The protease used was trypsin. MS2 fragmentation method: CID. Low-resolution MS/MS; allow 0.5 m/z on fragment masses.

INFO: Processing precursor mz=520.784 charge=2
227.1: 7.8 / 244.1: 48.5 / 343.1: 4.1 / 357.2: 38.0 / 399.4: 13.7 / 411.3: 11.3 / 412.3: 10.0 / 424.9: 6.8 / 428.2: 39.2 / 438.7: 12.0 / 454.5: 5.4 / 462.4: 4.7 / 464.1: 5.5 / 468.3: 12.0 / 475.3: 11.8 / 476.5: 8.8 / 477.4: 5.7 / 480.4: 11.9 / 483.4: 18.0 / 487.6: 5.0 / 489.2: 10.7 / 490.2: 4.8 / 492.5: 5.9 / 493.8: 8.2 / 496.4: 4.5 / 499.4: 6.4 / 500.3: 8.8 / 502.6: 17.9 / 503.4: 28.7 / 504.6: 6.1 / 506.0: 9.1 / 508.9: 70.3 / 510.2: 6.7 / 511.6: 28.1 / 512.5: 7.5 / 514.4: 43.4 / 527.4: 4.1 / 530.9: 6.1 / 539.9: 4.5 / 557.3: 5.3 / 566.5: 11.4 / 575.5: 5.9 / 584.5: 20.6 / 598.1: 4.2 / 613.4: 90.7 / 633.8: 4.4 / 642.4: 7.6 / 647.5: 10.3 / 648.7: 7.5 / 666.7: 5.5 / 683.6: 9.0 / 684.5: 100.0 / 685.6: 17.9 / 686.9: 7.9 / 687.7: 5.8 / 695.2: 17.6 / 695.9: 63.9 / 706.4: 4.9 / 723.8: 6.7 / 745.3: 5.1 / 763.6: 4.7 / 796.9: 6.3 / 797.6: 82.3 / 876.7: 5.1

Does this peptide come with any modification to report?
Yes. Present: a heavy SILAC label on R9.

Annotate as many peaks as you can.
227.1,b2-NH3
244.1,b2
357.2,b3
399.4,y3
411.3,b4-NH3
428.2,b4
499.4,a5
510.2,b5-NH3
514.4,y4
527.4,b5
613.4,y5
642.4,b6
684.5,y6
685.6,y6 M+1
797.6,y7

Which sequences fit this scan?
DQLAVDTLR[+10.0083]
Confidence: 99%
Other contenders: none in contention

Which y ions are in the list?
y3, y4, y5, y6 and y7.

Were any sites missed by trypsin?
No, none.

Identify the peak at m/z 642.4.
Assignment for m/z 642.4: b6, i.e. the first 6 residues (DQLAVD), charge 1+.